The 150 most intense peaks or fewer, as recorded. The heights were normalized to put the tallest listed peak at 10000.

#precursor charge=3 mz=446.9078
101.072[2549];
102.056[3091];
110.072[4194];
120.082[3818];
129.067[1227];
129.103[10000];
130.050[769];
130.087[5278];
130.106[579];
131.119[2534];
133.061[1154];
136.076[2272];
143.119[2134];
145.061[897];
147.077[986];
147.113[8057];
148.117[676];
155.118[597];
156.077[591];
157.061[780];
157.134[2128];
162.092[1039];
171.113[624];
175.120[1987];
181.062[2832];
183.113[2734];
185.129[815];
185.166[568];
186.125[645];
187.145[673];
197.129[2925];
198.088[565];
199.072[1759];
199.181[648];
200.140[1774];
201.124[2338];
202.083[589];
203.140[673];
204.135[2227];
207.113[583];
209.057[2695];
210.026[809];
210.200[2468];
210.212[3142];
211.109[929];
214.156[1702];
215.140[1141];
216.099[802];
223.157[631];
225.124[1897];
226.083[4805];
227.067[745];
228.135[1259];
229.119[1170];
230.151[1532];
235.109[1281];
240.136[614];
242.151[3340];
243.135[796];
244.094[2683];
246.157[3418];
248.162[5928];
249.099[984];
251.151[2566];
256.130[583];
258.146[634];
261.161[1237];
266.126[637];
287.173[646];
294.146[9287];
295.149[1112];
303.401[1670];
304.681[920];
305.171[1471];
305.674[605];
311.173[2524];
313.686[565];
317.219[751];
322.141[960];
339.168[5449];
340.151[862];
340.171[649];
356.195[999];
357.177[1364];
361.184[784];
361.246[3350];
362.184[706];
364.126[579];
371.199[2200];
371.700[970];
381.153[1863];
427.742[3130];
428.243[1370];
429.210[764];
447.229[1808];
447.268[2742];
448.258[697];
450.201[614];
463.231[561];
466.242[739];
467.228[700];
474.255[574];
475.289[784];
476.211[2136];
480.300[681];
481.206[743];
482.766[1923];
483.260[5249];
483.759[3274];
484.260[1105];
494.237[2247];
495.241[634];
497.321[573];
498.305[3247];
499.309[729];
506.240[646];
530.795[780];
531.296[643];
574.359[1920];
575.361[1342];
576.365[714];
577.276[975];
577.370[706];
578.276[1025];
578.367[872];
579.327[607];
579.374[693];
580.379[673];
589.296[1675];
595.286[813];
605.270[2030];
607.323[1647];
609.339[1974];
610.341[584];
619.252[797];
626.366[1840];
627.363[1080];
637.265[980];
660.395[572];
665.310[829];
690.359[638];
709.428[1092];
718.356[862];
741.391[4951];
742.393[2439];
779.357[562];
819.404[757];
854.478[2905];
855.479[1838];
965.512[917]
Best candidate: ENLQLDQHLTK
Estimated confidence: 0.99
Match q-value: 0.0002
Interpreted peaks: 129.10 y1-H2O+, 147.11 y1+, 248.16 y2+, 339.17 b3-H2O+, 130.09 y1-NH3+, 483.26 y8-NH3++, 741.39 y6+, 226.08 b2-H2O+, 110.07 immonium H, 361.25 y3+, 483.76 y8-NH3++ 13C, 498.31 y4+, 427.74 y7++, 102.06 a1+, 854.48 y7+, 244.09 b2+, 101.07 immonium Q, 742.39 y6+ 13C, 494.24 internal LDQH, 371.20 y6++, 609.34 y5-NH3+, 482.77 y8-H2O++, 381.15 internal DQH, 626.37 y5+, 855.48 y7+ 13C, 230.15 y2-H2O+, 305.17 y5-NH3++, 428.24 y7++ 13C, 357.18 b3+, 484.26 y8-NH3++ 13C2, 356.20 internal NLQ, 371.70 y6++ 13C, 304.68 y5-H2O++, 965.51 y8-NH3+, 340.15 b3-NH3+, 216.10 a2+, 227.07 b2-NH3+, 499.31 y4+ 13C, 467.23 b4-H2O+, 480.30 y4-H2O+, 148.12 y1+ 13C, 340.17 b3-H2O+ 13C, 495.24 internal LDQH 13C, 305.67 y5-NH3++ 13C, 610.34 y5-NH3+ 13C, 130.11 y1-H2O+ 13C, 313.69 y5++

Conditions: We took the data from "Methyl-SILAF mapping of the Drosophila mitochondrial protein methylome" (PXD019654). The sample material stems from Drosophila melanogaster. Cleaved with trypsin. Fragmentation method: HCD.